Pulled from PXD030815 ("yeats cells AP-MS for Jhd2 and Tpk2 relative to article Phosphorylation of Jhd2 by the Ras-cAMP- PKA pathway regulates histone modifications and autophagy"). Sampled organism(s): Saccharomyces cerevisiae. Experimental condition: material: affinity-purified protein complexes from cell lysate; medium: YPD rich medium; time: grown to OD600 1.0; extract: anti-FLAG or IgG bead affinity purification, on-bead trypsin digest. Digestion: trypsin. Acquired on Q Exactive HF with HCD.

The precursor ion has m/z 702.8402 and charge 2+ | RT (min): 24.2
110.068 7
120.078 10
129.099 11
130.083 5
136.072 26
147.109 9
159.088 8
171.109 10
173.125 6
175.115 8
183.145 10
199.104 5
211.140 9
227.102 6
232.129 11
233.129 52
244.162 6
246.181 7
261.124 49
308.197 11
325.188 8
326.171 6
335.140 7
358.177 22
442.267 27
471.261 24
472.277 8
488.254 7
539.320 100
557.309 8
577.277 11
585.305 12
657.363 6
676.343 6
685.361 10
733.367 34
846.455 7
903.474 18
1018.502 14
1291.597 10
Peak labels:
y4	577.28
y5 +V	676.34
y6 +G	733.37
y7 +L	846.46
y8 +G	903.47
y9 +D	1018.50
y12 +GSE	1291.60
Shortlist:
1. IGSEDGLGVEC[+57.0215]LR (secure)
Modifications: carbamidomethylation on C11
Molecular formula: C57H97N17O22S
Share of listed intensity explained: 16%
Bonds covered: 7 of 12
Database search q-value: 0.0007
Organism: Saccharomyces cerevisiae
Observed mass: 1403.666 Da
Order not shown by the fragments: G2-E4, E10-R13